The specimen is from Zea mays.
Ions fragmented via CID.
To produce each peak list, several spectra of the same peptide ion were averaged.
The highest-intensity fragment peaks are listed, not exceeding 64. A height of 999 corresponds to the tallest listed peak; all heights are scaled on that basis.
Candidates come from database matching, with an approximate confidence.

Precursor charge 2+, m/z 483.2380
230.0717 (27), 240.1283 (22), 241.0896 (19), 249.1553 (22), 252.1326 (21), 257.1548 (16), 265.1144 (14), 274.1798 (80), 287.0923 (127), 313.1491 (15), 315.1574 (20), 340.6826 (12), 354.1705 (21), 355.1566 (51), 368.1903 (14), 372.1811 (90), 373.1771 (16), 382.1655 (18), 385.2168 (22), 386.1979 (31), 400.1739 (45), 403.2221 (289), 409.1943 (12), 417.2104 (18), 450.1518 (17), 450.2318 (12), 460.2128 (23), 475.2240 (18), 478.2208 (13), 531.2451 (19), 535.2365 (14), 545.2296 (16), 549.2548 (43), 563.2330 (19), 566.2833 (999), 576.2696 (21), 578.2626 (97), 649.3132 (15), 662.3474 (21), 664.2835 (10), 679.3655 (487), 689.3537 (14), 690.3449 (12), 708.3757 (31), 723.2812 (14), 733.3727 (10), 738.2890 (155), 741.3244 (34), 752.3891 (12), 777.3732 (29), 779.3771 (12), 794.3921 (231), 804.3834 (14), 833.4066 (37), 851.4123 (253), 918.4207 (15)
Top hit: GGGDLYEVR, 99%
Mods: none | Explained intensity: 78% | Order not fixed by the main ion series: V8-R9
Ions assigned: y(4) (566.2833), y(5) (679.3655), y(3) (403.2221), y(7) (851.4123), y(6) (794.3921), b(4) (287.0923), a(5) (372.1811), y(2) (274.1798), b(5) (400.1739), y(4)-NH3 (549.2548), y(7)-H2O (833.4066), y(3)-NH3 (386.1979), y(6)-NH3 (777.3732), int GGD (230.0717), y(3)-H2O (385.2168), y(5)-NH3 (662.3474), b(6) (563.2330), b(5)-H2O (382.1655), y(7)-H2O^2 (417.2104), b(6)-H2O (545.2296), y(2)-NH3 (257.1548), a(6) (535.2365)